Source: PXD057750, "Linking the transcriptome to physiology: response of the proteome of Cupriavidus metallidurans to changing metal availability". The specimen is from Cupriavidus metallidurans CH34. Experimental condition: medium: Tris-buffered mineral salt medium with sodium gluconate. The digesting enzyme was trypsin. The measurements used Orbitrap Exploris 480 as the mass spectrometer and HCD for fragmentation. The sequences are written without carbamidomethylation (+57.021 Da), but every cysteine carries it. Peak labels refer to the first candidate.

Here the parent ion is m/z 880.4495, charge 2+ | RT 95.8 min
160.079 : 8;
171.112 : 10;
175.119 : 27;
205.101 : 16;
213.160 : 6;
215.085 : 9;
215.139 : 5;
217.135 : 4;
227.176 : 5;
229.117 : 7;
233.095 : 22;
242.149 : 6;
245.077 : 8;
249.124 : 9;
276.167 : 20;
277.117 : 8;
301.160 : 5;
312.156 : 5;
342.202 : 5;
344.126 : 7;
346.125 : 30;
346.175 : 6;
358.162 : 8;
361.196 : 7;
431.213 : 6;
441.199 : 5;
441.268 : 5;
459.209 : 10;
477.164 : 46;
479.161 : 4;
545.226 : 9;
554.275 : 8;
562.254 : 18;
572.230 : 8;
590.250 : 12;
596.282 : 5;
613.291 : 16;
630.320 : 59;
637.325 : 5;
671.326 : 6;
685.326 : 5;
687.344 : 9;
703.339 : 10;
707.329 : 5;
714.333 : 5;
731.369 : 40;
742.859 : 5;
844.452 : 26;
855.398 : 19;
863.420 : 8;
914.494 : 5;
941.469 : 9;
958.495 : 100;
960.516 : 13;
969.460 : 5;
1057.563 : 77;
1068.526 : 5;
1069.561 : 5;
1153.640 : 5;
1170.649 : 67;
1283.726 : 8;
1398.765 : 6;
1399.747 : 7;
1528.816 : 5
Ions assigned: 175.119 = y1; 276.167 = y2; 630.320 = y5; 731.369 = y6; 844.452 = y7; 958.495 = y8; 1057.563 = y9; 1170.649 = y10; 1283.726 = y11; 1398.765 = y12; 233.095 = b2; 477.164 = b4; 590.250 = b5; 703.339 = b6; 613.291 = y5-NH3; 941.469 = y8-NH3; 215.085 = b2-H2O; 344.126 = b3-H2O; 685.326 = b6-H2O; 205.101 = a2; 562.254 = a5; 213.160 = int. LV; 215.139 = int. IT; 227.176 = int. IL; 229.117 = int. DI; 245.077 = int. ED; 342.202 = int. DIL; 346.125 = int. TED; 358.162 = int. EDI; 441.268 = int. DILV; 459.209 = int. TEDI
Shortlist:
* MTEDILVNITPQETR, probability 0.99
PTMs: none
Theoretical neutral mass: 1758.8822 Da
Error: +1.3 ppm
Intensity explained: 75%
Cleavages seen: 11 of 14
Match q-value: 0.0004
Protein: Ribonuclease G (rng, Q1LQB2)
Protein positions: 26-40
Organism: Cupriavidus metallidurans
Peptide ends: one end was not made by the enzyme
Order not shown by the fragments: M1-T2, P11-E13